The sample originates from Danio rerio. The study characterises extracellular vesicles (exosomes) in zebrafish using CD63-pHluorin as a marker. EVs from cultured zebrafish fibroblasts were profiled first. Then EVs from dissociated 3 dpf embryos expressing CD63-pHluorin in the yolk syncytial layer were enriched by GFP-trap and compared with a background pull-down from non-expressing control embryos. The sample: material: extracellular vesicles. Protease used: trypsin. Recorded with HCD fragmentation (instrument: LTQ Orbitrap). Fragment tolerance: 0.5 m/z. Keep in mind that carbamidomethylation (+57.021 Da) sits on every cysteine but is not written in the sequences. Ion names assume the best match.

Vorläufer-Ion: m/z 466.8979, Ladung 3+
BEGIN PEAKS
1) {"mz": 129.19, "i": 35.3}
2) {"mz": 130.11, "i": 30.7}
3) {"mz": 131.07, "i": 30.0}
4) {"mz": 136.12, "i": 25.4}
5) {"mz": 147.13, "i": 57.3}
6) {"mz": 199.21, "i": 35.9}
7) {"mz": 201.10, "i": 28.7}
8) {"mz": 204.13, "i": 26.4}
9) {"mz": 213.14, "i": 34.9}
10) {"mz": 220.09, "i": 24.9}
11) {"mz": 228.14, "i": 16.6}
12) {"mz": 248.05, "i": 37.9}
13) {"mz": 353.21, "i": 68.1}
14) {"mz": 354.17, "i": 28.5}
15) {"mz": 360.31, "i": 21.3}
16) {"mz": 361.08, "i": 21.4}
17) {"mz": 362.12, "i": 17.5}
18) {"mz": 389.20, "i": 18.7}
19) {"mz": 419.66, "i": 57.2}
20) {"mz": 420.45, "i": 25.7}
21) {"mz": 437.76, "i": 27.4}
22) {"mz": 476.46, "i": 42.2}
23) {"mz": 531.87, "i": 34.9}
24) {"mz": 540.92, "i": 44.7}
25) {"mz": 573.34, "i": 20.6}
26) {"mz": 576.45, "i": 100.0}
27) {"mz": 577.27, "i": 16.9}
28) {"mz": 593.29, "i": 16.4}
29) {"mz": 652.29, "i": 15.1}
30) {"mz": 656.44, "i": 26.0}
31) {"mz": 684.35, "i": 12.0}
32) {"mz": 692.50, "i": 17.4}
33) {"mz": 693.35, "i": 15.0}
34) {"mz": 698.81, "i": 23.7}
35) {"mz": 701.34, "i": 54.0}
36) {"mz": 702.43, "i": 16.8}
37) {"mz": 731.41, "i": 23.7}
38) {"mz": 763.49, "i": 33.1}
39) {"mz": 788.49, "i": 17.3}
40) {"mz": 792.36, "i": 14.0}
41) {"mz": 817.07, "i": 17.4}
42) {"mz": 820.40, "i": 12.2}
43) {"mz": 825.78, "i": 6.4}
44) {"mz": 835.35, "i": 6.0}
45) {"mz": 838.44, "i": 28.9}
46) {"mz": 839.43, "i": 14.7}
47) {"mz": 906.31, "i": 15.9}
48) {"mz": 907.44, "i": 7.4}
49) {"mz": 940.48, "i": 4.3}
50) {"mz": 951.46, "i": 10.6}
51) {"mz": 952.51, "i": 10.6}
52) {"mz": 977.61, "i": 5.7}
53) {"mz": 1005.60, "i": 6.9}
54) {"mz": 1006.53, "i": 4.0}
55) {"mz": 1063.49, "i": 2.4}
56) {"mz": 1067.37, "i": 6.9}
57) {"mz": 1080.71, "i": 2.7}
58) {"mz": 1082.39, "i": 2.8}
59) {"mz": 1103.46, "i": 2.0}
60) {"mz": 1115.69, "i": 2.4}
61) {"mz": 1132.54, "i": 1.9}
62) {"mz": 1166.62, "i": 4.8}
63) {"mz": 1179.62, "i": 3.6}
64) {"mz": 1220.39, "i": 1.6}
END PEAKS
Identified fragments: 576.45 (y10++), 147.13 (y1), 419.66 (y7++), 701.34 (y6), 540.92 (y9++), 476.46 (y8++), 248.05 (b2), 129.19 (y1-H2O), 838.44 (y7), 656.44 (y11++), 220.09 (a2), 361.08 (y9+++), 360.31 (y3), 573.34 (y5), 702.43 (y6 iso1), 228.14 (y2-H2O), 839.43 (y7 iso1), 684.35 (y6-NH3), 951.46 (y8), 940.48 (b8), 1080.71 (y9), 1063.49 (y9-NH3)
Putative peptide: SCAELHQNVNVK (prob. 99%)
Molecular formula: C57H95N19O20S
Error: -0.2 ppm
Explained intensity: 47%
Backbone bonds with an ion: 10 of 11
Protein's organism: Danio rerio
Precursor neutral mass: 1397.672 Da
Stretches of unproven order: N10-V11